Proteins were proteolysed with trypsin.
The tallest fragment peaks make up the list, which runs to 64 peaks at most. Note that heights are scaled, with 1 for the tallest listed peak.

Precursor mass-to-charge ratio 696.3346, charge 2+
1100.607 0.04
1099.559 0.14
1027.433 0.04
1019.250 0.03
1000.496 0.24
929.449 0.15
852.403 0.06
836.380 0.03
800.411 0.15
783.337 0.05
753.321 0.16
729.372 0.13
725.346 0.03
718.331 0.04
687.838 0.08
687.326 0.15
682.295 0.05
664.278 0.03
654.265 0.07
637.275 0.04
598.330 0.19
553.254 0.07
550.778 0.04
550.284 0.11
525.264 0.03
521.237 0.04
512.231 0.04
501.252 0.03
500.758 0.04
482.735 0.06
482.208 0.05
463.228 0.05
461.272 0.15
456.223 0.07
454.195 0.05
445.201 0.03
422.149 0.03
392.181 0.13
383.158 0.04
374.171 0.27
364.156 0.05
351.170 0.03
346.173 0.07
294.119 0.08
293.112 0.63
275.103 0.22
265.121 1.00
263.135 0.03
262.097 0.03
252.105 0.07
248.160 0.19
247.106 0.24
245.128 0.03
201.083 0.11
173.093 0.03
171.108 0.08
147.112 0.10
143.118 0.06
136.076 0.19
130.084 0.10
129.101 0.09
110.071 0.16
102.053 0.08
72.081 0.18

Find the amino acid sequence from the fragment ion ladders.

Since the precursor at m/z 696.3346 has charge 2+, its neutral mass is 1390.655 Da.

y ions: C-terminus first, starting mass water plus a proton (19.018):
y1 147.112: +128.094 = K
y2 248.160: +101.048 = T
y4 461.272: +213.112 = a mass that would fit G + R, or N + V
y5 598.330: +137.058 = H
y6 729.372: +131.042 = M
y7 800.411: +71.039 = A
y8 929.449: +129.038 = E
y9 1000.496: +71.047 = A
y10 1099.559: +99.063 = V
The gap from the last y ion to the whole peptide (MH+) is 292.10, which corresponds to a mass that would fit E + Y

Starting from a proton (1.007), the b series reads from the N-terminus:
b2 293.112: +292.105 = a mass that would fit E + Y
b3 392.181: +99.069 = V
b4 463.228: +71.047 = A

Reading, N- to C-terminus: <292.105>VAEAMH<213.112>TK (unresolved stretches are given as masses).

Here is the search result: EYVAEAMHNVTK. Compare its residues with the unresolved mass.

Gap 292.105 -> EY (292.106)
Gap 213.112 -> NV (213.111)
Whole peptide: calculated 1390.655 Da, measured 1390.655.

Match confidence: high
Fragment ions: immonium V at 72.081, a1 at 102.053, immonium H at 110.071, y1-H2O at 129.101, y1-NH3 at 130.084, immonium Y at 136.076, y1 at 147.112, internal AE-CO at 173.093, internal AE at 201.083, y2 at 248.160, internal HN at 252.105, internal YV at 263.135, a2 at 265.121, b2-H2O at 275.103, b2 at 293.112, b2 isotope at 294.119, b3-H2O at 374.171, b3 at 392.181, b4-H2O at 445.201, y8-H2O^2 at 456.223, y4 at 461.272, b4 at 463.228, y10^2 at 550.284, y10^2 isotope at 550.778, y5 at 598.330, precursor-H2O^2 at 687.326, precursor-H2O^2 isotope at 687.838, y6 at 729.372, y7 at 800.411, y8 at 929.449, y9 at 1000.496, b9-H2O at 1027.433, y10 at 1099.559